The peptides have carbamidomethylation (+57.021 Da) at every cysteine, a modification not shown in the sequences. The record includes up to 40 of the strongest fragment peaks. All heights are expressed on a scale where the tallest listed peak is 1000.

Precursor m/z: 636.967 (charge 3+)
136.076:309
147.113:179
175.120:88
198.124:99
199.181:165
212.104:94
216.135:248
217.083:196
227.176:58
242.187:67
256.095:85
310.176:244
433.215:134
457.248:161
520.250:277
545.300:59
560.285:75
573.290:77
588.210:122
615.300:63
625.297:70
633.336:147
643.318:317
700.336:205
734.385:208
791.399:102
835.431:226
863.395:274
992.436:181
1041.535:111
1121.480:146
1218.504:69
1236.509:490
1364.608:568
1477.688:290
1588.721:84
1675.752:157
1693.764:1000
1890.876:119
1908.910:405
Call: SKSEIKDEEYNEFYK
Certainty: high, 99%
Modifications: none
Calculated monoisotopic mass: 1907.8789 Da
Intensity explained: 67%
Bond coverage: 11 of 14
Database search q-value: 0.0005
Protein match: Chaperone protein HtpG (htpG, A0A7H8UKB1)
Protein positions: 237-251
Protein's organism: Enterobacter cloacae
Observed mass: 1907.879 Da
Order not shown by the fragments: S1-K2, S3-E4, N11-E12
Annotation: 147.113 -> y1; 310.176 -> y2; 457.248 -> y3; 700.336 -> y5; 863.395 -> y6; 992.436 -> y7; 1121.480 -> y8; 1236.509 -> y9; 1364.608 -> y10; 1477.688 -> y11; 1693.764 -> y13; 216.135 -> b2; 1218.504 -> y9-H2O; 1588.721 -> y12-H2O; 1675.752 -> y13-H2O; 198.124 -> b2-H2O; 1908.910 -> precursor; 217.083 -> int SE; 242.187 -> int IK; 136.076 -> imm Y

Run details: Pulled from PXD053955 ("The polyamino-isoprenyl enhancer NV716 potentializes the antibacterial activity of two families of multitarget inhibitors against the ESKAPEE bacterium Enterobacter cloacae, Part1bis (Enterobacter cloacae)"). Sample from Enterobacter cloacae. Recorded for this sample: strain: ATCC 23355; material: cell lysate; extract: streptavidin enrichment of click-labelled proteins. The proteins had been digested by trypsin. Run on Q Exactive Plus. Fragments with a clear isotope pattern were recalculated as singly charged ions.